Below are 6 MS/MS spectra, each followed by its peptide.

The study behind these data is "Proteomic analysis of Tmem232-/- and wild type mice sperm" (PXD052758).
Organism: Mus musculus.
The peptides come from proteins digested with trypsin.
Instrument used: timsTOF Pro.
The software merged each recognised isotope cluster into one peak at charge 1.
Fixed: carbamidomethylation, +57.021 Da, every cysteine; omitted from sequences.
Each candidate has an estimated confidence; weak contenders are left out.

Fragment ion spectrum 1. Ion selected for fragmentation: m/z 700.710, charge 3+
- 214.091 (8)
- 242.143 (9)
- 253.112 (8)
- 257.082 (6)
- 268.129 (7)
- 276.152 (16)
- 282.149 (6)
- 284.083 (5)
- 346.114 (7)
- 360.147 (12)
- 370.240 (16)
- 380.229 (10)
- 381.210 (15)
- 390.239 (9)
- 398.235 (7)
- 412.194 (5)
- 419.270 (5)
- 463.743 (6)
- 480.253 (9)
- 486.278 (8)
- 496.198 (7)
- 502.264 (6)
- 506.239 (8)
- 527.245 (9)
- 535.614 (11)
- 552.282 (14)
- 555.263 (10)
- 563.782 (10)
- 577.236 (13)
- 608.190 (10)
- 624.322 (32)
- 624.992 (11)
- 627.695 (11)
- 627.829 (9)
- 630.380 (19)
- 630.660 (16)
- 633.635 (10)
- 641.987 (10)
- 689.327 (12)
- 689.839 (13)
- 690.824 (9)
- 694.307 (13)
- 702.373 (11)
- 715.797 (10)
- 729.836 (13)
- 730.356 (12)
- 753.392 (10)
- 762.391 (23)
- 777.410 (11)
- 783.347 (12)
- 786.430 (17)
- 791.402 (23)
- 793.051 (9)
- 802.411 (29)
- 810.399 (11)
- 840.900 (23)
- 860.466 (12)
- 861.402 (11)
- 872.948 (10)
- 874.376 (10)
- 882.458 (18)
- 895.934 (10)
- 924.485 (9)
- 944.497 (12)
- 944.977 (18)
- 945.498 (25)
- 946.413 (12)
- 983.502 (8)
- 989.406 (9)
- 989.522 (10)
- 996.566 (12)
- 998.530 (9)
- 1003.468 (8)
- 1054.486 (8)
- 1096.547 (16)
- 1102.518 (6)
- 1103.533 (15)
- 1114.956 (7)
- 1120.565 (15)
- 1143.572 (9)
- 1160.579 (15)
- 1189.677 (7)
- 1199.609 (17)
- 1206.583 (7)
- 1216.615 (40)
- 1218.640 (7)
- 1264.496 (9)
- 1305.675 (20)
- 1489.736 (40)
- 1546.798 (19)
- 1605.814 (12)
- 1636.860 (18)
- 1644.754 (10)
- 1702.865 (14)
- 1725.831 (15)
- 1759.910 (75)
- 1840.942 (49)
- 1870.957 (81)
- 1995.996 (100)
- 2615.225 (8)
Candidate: VIQGVLLCPHTHLQDLEK 99%
Modified residues: only the fixed ones | Backbone bonds with an ion: 9 of 17 | Protein match: Dynein axonemal heavy chain 3 (Dnah3, Q8BW94) | Organism: Mus musculus
Peak identities: {"276.15": "y2", "370.24": "a4", "380.23": "b4-18", "381.21": "b4-17", "398.24": "b4", "480.25": "THLQ internal", "689.33": "y11^2+", "802.41": "y13^2+", "882.46": "y7", "944.50": "y16^2+", "983.50": "y8", "1103.53": "y9-17", "1120.57": "y9", "1199.61": "y10-18", "1218.64": "b11", "1702.87": "y14", "1759.91": "y15", "1870.96": "y16-17"}

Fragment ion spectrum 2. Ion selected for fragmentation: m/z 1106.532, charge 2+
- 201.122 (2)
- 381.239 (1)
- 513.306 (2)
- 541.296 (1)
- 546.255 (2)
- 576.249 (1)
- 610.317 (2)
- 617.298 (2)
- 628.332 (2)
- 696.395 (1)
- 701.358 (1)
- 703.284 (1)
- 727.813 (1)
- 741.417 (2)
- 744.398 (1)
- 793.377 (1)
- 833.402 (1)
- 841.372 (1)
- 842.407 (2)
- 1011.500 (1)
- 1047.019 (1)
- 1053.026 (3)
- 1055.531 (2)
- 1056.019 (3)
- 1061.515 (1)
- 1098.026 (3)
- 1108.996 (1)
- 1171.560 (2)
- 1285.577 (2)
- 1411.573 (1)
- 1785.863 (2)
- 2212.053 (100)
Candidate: ALQDISLWNCAVSHAGEQGR 90%
Modified residues: only the fixed ones | Backbone bonds with an ion: 7 of 19 | Protein match: Tubulin-specific chaperone E (Tbce, Q8CIV8) | Organism: Mus musculus
Peak identities: {"513.31": "a5", "541.30": "b5", "546.26": "y5", "610.32": "b6-18", "617.30": "y6", "628.33": "b6", "727.81": "y13-17^2+", "741.42": "b7", "1011.50": "y10", "1098.03": "parent-17^2+", "1285.58": "y12", "2212.05": "parent"}

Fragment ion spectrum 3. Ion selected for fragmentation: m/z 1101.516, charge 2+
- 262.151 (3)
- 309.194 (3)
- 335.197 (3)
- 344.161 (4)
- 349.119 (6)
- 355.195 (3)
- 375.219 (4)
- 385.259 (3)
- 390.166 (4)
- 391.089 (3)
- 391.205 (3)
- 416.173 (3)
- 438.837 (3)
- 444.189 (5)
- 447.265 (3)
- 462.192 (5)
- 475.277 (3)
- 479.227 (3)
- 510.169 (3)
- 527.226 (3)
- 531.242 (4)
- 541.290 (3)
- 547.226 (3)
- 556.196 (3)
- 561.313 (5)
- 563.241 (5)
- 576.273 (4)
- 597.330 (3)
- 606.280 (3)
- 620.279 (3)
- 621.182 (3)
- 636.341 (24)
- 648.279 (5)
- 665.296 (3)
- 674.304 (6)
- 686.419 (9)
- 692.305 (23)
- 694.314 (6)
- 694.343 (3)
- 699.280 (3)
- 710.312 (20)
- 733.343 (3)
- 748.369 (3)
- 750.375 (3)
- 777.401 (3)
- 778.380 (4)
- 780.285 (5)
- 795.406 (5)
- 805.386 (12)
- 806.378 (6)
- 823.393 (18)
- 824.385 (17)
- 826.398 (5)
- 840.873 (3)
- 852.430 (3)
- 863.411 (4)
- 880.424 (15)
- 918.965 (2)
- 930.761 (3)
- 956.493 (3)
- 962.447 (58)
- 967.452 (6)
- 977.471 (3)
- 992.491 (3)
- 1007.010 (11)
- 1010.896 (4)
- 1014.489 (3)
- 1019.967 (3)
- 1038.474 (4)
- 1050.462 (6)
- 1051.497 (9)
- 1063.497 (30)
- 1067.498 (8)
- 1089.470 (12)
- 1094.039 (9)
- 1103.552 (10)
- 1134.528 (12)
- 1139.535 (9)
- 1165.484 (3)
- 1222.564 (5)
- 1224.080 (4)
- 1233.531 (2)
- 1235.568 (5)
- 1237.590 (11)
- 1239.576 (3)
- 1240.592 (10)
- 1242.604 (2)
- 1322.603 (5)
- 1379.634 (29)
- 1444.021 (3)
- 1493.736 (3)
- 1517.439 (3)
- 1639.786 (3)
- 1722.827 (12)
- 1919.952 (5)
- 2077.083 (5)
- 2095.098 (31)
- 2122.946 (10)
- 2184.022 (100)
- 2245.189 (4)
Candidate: SCTLTFLGSTATPDDPYEVK 99%
Modified residues: only the fixed ones | Backbone bonds with an ion: 11 of 19 | Protein match: N-acyl-aromatic-L-amino acid amidohydrolase (carboxylate-forming) (Acy3, Q91XE4) | Organism: Mus musculus
Peak identities: {"349.12": "b3", "375.22": "y3", "390.17": "PYE internal", "444.19": "b4-18", "563.24": "b5", "692.31": "b6-18", "710.31": "b6", "733.34": "y6-17", "750.38": "y6", "795.41": "a7", "805.39": "b7-18", "823.39": "b7", "852.43": "a8", "880.42": "b8", "918.97": "y17-17^2+", "962.45": "y8", "967.45": "b9", "1063.50": "y9", "1134.53": "y10", "1139.54": "b11", "1222.56": "b12-18", "1235.57": "y11", "1240.59": "b12", "1322.60": "y12", "1379.63": "y13", "1639.79": "y15", "1722.83": "y16-18"}

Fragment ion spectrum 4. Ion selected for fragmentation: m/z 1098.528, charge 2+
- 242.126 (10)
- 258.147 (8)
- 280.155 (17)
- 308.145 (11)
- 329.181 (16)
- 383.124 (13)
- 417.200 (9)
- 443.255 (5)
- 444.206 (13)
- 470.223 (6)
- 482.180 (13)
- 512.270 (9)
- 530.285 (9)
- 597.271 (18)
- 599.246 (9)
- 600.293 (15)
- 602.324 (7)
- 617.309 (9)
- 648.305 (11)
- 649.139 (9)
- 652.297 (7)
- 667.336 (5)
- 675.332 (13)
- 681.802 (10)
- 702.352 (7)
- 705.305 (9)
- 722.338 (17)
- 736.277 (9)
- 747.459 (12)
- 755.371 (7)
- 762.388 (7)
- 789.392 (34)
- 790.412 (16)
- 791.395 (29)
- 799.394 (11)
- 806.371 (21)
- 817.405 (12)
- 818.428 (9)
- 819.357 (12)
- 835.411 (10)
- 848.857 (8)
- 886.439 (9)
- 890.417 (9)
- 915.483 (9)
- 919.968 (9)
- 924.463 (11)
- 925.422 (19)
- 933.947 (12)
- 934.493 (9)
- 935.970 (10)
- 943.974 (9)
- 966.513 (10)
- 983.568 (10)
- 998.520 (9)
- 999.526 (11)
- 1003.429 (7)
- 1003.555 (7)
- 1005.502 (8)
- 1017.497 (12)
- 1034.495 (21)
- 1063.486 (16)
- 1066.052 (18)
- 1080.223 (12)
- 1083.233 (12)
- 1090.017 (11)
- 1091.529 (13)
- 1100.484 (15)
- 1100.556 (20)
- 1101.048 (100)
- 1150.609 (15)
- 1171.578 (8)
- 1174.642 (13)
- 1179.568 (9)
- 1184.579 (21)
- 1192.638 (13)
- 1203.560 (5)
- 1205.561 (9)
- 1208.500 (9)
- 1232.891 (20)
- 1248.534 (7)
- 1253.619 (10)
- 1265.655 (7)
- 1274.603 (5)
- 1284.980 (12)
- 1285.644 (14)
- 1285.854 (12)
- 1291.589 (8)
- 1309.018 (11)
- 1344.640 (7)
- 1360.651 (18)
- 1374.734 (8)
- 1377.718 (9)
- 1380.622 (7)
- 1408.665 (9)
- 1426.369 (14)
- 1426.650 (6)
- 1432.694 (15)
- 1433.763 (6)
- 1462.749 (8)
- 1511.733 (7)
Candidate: SLELSSFASAGEEVPAMDSLR 90%
Modified residues: none | Backbone bonds with an ion: 10 of 20 | Protein match: Phosphatidylinositol-3,5-bisphosphate 3-phosphatase MTMR3 (Mtmr3, Q8K296) | Organism: Mus musculus
Peak identities: {"443.26": "b4", "512.27": "b5-18", "530.29": "b5", "617.31": "b6", "789.39": "y7", "817.41": "b8-18", "835.41": "b8", "925.42": "y18-17^2+", "933.95": "y18^2+", "1017.50": "y9", "1090.02": "parent-17^2+", "1179.57": "b12", "1203.56": "y11", "1274.60": "y12", "1432.69": "y14"}

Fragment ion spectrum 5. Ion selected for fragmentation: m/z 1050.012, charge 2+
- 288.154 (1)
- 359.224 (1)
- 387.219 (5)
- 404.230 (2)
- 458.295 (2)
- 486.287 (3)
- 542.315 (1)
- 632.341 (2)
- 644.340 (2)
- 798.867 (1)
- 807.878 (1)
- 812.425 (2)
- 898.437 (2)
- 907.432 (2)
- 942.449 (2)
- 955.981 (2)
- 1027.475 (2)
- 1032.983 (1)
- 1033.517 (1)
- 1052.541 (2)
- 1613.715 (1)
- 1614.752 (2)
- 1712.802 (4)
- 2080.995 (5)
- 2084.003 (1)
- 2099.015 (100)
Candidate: TSVVVGTWNQEEHVEWAK 90%
Modified residues: none | Backbone bonds with an ion: 8 of 17 | Protein match: Endoplasmic reticulum lectin 1 (Erlec1, Q8VEH8) | Organism: Mus musculus
Peak identities: {"288.15": "b3", "359.22": "a4", "387.22": "b4", "404.23": "y3", "458.30": "a5", "486.29": "b5", "632.34": "y5", "798.87": "y13-17^2+", "812.43": "b8-18", "898.44": "y7", "955.98": "y16^2+", "1027.48": "y8", "1613.72": "y13", "1712.80": "y14", "2099.02": "parent"}

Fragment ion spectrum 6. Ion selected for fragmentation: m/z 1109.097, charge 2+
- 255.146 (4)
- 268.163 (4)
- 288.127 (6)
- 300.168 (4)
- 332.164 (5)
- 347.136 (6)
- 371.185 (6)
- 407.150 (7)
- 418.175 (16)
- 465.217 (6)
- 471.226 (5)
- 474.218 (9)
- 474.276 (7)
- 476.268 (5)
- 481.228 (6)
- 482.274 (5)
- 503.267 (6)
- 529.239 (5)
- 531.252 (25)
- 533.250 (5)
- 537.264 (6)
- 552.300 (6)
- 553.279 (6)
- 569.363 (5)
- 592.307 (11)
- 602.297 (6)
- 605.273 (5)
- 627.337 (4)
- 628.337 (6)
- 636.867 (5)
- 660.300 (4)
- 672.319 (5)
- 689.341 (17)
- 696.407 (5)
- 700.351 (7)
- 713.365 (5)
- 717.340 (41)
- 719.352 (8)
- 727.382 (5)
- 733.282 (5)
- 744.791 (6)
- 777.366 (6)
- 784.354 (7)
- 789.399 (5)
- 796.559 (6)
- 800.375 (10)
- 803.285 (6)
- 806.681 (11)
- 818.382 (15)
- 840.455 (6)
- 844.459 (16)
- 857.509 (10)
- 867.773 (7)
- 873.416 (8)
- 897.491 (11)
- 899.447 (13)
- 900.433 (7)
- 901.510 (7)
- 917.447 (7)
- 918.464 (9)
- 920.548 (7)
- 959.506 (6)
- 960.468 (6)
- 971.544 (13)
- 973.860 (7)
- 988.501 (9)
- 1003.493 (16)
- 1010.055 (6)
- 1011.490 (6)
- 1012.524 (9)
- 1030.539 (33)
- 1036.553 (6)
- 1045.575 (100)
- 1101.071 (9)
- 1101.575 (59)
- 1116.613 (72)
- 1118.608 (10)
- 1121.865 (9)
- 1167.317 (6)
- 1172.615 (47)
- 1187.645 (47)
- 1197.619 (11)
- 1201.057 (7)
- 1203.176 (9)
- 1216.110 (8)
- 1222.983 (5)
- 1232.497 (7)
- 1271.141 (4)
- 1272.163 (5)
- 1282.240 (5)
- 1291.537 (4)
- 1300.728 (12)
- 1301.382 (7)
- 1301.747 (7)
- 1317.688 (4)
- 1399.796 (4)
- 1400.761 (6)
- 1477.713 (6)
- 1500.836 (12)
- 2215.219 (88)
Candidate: AQM(ox)ALWTVLAAPLLMSTDLR 90%
Modified residues: oxidation on M3 | Backbone bonds with an ion: 9 of 19 | Protein match: Alpha-N-acetylgalactosaminidase (Naga, Q9QWR8) | Organism: Mus musculus
Peak identities: {"300.17": "LW internal", "332.16": "M(ox)AL internal", "347.14": "b3", "418.18": "b4", "503.27": "a5", "531.25": "b5", "689.34": "a6", "717.34": "b6", "800.38": "b7-18", "818.38": "b7", "899.45": "b8-18", "900.43": "b8-17", "917.45": "b8", "1012.52": "b9-18", "1030.54": "b9", "1045.58": "y9", "1101.58": "b10", "1116.61": "y10", "1172.62": "b11", "1187.65": "y11", "1300.73": "y12", "1399.80": "y13", "1500.84": "y14"}